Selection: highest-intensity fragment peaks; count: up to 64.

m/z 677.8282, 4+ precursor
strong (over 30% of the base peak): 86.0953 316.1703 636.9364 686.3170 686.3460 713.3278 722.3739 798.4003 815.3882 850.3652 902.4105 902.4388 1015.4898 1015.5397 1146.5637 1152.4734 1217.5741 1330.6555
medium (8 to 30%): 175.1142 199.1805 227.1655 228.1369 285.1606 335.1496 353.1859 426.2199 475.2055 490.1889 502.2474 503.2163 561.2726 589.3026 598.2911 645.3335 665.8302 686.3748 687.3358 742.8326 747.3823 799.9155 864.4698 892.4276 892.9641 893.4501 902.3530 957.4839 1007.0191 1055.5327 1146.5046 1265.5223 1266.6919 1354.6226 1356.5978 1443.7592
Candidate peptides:
  YGASQVEDMGNIILAMISEPYNHR (prob. 90%)
PTMs: none
Elemental formula: C117H182N32O38S2
Error: +3.8 ppm
Share of listed intensity explained: 41%
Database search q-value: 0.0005
Protein: Epithelial splicing regulatory protein 1 (ESRP1, Q6NXG1)
Residues: 176-199
Protein's organism: Homo sapiens
Order taken from the database: Y1-D8, M9-N11, A15-M16, P20-Y21, N22-R24
Fragment matches: 426.2199 (y3), 686.3460 (y5), 815.3882 (y6), 902.4105 (y7), 1015.4898 (y8), 1217.5741 (y10), 1330.6555 (y11), 665.8302 (y11++), 1443.7592 (y12), 722.3739 (y12++), 850.3652 (b8), 1152.4734 (b11), 1265.5223 (b12), 490.1889 (b5-NH3), 316.1703 (internal LAM), 86.0953 (imm(L/I))

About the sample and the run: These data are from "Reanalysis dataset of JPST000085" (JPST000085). Source species: Homo sapiens. Sample conditions: strain: 585A1 induced pluripotent stem cell line; material: cells. Digested with trypsin. These spectra were measured on TripleTOF 5600.